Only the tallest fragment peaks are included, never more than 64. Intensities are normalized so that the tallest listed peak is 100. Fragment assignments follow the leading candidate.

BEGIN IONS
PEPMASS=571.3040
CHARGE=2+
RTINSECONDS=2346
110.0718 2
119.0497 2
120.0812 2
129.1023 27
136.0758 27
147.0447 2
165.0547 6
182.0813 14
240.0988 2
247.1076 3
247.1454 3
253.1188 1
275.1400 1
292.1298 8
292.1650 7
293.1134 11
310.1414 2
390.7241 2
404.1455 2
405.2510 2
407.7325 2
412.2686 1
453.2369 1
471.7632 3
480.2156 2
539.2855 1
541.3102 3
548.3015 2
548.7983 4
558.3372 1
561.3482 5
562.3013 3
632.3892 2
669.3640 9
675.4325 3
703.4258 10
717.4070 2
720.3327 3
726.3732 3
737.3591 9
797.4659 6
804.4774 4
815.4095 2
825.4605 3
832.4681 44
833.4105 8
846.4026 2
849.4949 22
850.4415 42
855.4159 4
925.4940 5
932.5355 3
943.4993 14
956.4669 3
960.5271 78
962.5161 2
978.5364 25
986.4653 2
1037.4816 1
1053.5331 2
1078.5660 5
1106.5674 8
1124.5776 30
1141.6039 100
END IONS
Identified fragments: 182.08 -> y1; 310.14 -> y2; 737.36 -> y6; 850.44 -> y7; 978.54 -> y8; 292.17 -> b2; 405.25 -> b3; 561.35 -> b4; 632.39 -> b5; 703.43 -> b6; 832.47 -> b7; 960.53 -> b8; 292.13 -> y2-18; 293.11 -> y2-17; 720.33 -> y6-17; 833.41 -> y7-17; 275.14 -> b2-17; 407.73 -> b7-18(2+); 943.50 -> b8-17; 471.76 -> b8-18(2+); 675.43 -> a6; 804.48 -> a7; 932.54 -> a8; 562.30 -> precursor-18(2+); 1141.60 -> precursor; 412.27 -> internal LRAA; 136.08 -> immonium Y
Top candidate: YKLRAAEQY [very high]
Formula: C52H80N14O15
Share of listed intensity explained: 71%
Cleavages seen: 8 of 8
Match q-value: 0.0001
Protein: Fatty acid synthase (FASN, P49327)
Precursor neutral mass: 1140.593 Da
Stretches of unproven order: none

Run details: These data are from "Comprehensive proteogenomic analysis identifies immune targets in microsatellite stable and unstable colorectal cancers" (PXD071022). The specimen is from Homo sapiens. The sample: material: primary tumor tissue (colon); clinical group: colorectal adenocarcinoma; extract: HLA class I peptides (W6/32 immunoprecipitation). Keep in mind that nobody digested this sample with a protease before measuring it. Source instrument: Orbitrap Ascend.